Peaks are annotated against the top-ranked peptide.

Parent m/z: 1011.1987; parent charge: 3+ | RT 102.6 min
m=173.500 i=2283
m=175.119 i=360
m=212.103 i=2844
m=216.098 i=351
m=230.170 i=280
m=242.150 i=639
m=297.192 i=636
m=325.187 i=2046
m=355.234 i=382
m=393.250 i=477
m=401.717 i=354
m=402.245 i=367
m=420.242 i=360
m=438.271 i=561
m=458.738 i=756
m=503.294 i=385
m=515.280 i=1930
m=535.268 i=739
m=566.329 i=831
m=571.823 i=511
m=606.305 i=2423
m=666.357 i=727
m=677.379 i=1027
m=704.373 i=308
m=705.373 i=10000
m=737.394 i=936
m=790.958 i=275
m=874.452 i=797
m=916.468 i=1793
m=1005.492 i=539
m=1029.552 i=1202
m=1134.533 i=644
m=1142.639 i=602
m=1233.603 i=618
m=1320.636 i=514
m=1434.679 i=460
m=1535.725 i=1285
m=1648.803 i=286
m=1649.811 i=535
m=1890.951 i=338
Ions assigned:
175.119 y1
212.103 int. PN
216.098 int. TN
242.150 int. IQ
325.187 int. PNL
355.234 int. LIQ
402.245 y3
420.242 b1
438.271 int. PNLI
503.294 y4
535.268 b2
566.329 int. PNLIQ
606.305 b3
666.357 y5
677.379 a4
705.373 b4
737.394 y6
874.452 y7
916.468 b6
1005.492 y8
1029.552 b7
1134.533 y9
1142.639 b8
1233.603 y10
1320.636 y11
1434.679 y12
1535.725 y13
1648.803 y14
1649.811 y14 13C
First choice: (tmtpro)-DDAVPNLIQLITNSVEMHAYTVQR (very high)
Calculated monoisotopic mass: 3030.5769 Da; Share of listed intensity explained: 81%; Backbone bonds with an ion: 20 of 23; Source protein: AP-1 complex subunit gamma (Ap1g1, A0A8I5Y697); Location: 463-486; Order not shown by the fragments: P5-N6, Q9-L10, V22-Q23

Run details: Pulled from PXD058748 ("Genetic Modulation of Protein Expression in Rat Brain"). Sample from Rattus norvegicus. Sample details: material: whole brain. Protease used: trypsin. The mass spectrometer used was Orbitrap Fusion, with HCD as the fragmentation method.